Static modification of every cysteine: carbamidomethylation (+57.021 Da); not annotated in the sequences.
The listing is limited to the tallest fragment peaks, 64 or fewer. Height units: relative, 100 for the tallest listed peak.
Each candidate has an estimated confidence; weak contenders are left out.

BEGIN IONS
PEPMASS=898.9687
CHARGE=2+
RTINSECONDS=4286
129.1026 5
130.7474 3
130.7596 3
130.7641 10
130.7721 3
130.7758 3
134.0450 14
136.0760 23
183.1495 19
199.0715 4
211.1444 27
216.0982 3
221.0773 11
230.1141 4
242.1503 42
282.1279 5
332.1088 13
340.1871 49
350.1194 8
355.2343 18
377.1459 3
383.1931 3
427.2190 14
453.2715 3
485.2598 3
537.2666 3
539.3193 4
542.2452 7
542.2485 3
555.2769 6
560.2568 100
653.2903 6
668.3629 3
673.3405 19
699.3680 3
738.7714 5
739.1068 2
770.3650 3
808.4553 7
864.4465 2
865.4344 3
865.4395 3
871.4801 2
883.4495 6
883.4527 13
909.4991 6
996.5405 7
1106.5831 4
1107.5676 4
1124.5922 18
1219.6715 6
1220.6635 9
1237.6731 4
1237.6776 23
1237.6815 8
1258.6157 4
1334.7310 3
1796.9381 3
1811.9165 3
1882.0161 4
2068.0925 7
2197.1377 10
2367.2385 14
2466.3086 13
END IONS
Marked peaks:
134.0450	y1
221.0773	y2
350.1194	y3
560.2568	y5
673.3405	y6
1258.6157	y12
242.1503	b2
355.2343	b3
539.3193	b5
808.4553	b8
909.4991	b9
996.5405	b10
1124.5922	b11
1237.6776	b12
1334.7310	b13
332.1088	y3-H2O
542.2452	y5-H2O
1106.5831	b11-H2O
1107.5676	b11-NH3
1219.6715	b12-H2O
1220.6635	b12-NH3
1796.9381	precursor
183.1495	internal-LP-CO
211.1444	internal-LP
216.0982	internal-SQ
340.1871	internal-PLE
383.1931	internal-PSPT
427.2190	internal-PLES
453.2715	internal-LPLE
555.2769	internal-PSPTAT
Match: LQLPSPTATSQLPLESD
Confidence in the match: very strong
Mods: none
Formula: C78H129N19O29
Monoisotopic mass: 1795.9204 Da
Precursor error: +1.4 ppm
Matched intensity: 71%
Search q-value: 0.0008
Taxon: Homo sapiens
Neutral mass: 1795.923 Da
Order not shown by the fragments: L1-Q2, P4-S5, P6-A8

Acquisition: The origin of the sample is Homo sapiens. Sample preparation did not include digestion with a protease. The instrument used was Q Exactive HF.